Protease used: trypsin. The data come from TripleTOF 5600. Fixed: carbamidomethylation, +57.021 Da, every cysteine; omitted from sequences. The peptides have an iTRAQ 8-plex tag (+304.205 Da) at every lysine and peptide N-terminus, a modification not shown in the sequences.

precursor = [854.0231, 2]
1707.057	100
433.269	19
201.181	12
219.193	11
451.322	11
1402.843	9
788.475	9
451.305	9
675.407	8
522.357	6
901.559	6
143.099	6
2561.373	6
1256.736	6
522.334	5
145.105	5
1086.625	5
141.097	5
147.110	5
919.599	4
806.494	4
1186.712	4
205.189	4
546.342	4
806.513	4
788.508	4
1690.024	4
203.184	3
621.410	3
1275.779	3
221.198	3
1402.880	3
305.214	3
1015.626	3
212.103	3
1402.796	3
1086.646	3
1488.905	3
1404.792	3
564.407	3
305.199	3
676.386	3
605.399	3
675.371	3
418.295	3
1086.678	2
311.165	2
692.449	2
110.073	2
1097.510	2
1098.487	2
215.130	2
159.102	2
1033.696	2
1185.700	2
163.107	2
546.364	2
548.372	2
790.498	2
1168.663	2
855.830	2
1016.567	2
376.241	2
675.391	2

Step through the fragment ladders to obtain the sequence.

The precursor has m/z 854.0231 and charge 2+, which gives a neutral mass of 1706.032 Da.

y series, read from the C-terminus, beginning at water plus a proton (19.018):
y1 451.322: +432.304 = K(+304.21)
y2 522.357: +71.035 = A
y4 692.449: +170.092 = a gap that may be A + V, or G + L/I (this step gives no order)
The last y ion falls 1014.59 short of MH+, which corresponds to a gap that this step does not resolve

The b-ion series, read from the N-terminus, with a start of 1.007 (one proton):
b1 433.269: +432.262 = Q with the terminal +304.21
b2 546.364: +113.095 = L/I
b3 675.391: +129.027 = E
b4 788.475: +113.084 = L/I
b5 901.559: +113.084 = L/I
b7 1086.646: +185.087 = a gap that may be A + N, or G + Q (this step gives no order)
b8 1185.700: +99.054 = V
b9 1256.736: +71.036 = A
Last b ion to MH+ minus water: 432.29 = K(+304.21)

Joining the ladders at b 901.559 and y 692.449: 114.04 = N
Joining the ladders at b 1086.646 and y 692.449: 71.05 = A

Record: peptide QLELINAVAK, matched; mass 1706.055 Da, calculated. The steps do not tell L from I, so the letters chosen there are not shown by the ladders.

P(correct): 99%
Peak labels: 1707.057 (parent) | 433.269 (b1) | 451.322 (y1) | 788.475 (b4) | 522.357 (y2) | 901.559 (b5) | 1256.736 (b9) | 919.599 (y6) | 806.513 (y5) | 305.214 (whole tag) | 1015.626 (b6) | 1086.646 (b7) | 692.449 (y4) | 1185.700 (b8) | 546.364 (b2) | 675.391 (b3)